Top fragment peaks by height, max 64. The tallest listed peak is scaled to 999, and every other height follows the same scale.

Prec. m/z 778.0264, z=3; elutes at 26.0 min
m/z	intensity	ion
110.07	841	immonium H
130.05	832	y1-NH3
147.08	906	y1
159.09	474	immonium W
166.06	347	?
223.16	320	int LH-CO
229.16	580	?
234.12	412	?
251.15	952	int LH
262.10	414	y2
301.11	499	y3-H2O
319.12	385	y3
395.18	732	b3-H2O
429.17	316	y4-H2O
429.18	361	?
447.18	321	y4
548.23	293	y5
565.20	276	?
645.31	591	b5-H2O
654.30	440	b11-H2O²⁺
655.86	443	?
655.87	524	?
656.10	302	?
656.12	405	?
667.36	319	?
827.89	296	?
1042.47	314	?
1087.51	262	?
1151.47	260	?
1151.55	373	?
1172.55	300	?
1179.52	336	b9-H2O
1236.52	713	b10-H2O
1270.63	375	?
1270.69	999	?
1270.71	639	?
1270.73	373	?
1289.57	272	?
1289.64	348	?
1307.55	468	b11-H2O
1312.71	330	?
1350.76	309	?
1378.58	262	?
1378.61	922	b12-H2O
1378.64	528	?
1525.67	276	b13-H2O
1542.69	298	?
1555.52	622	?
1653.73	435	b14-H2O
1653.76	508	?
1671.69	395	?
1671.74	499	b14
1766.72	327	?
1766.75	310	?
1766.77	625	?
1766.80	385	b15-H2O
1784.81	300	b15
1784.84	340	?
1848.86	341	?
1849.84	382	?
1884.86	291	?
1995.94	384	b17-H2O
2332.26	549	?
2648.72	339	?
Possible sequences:
  EPWLHSM[+15.9949]YHGAAFQLTQGDQ (high)
Monoisotopic mass: 2331.0379 Da | Precursor error: +8.4 ppm | Explained intensity: 46% | Cleavages seen: 6 of 19 | From protein: Lymphotoxin-alpha (LTA, P01374) | Residues: 161-180 | Neutral mass: 2331.057 Da | Residues the ladder does not order: E1-Q14

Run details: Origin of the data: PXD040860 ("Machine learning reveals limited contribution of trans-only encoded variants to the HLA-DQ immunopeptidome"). The sample was sourced from Homo sapiens. The spectra come from peptides that were not subjected to protease digestion. Note that the instrument was TripleTOF 5600.